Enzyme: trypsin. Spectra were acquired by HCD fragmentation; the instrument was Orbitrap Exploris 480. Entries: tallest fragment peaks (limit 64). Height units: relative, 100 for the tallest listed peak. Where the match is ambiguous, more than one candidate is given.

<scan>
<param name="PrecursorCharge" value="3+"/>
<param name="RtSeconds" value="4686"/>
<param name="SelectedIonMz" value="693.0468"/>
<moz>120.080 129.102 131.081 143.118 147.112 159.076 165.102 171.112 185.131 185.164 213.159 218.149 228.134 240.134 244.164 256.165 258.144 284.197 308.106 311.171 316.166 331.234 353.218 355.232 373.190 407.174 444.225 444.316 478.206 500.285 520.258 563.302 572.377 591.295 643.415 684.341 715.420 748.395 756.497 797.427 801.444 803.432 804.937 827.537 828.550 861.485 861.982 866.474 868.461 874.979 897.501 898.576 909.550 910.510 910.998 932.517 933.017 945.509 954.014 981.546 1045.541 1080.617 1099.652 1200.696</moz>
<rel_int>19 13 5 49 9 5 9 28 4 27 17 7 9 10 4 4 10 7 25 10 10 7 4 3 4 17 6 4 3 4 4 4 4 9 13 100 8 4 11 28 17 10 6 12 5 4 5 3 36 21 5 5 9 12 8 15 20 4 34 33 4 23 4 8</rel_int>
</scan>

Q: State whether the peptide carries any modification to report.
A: Nope.

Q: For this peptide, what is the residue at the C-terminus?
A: K = lysine.

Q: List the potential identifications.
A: AVSAFGDTKTNSAALAQILAK
Conf.: firm, 99%

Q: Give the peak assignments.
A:
120.080,F immonium
129.102,y1-H2O
143.118,a2
147.112,y1
171.112,b2
218.149,y2
240.134,b3-H2O
256.165,int. AAL
258.144,b3
311.171,b4-H2O
331.234,y3
355.232,int. QIL
444.316,y4
572.377,y5
643.415,y6
715.420,y14++
756.497,y7
801.444,y16++
827.537,y8
866.474,y17-NH3++
874.979,y17++
898.576,y9
945.509,y19-NH3++
954.014,y19++
1099.652,y11
1200.696,y12

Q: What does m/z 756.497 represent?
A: The ion observed at m/z 756.497 is y7. It represents the last 7 residues (LAQILAK), charge 1+.